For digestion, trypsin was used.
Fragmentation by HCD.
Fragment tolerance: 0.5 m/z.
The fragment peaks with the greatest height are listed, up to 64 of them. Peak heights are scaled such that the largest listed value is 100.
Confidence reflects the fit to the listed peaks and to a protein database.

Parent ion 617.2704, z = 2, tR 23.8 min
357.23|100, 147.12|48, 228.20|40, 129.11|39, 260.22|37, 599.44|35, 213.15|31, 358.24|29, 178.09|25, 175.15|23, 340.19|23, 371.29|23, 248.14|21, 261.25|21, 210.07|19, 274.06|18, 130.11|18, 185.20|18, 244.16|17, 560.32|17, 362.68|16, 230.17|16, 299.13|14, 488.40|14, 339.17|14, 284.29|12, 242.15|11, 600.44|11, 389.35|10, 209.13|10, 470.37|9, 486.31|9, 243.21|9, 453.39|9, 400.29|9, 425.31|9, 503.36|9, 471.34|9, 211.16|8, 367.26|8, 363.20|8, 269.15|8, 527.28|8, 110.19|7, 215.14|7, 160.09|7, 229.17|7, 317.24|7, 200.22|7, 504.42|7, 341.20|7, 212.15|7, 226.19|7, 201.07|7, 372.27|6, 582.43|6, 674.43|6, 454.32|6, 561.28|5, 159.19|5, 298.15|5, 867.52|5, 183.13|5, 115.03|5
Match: SAAHC[+57.0215]FPSDNK
Conf.: 0.99
Molecular formula: C51H76N16O18S; Monoisotopic mass: 1232.5244 Da; Mass error: +1.5 ppm; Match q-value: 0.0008; Precursor neutral mass: 1232.526 Da; Cleavage: one end was not made by the enzyme
Marked peaks: 147.12 y_1, 129.11 y_1-H2O, 244.16 y_2-NH3, 560.32 y_5, 230.17 b_3, 339.17 a_4, 367.26 b_4, 527.28 b_5, 110.19 H immonium, 674.43 b_6, 561.28 y_5 13C, 159.19 b_2, 867.52 y_7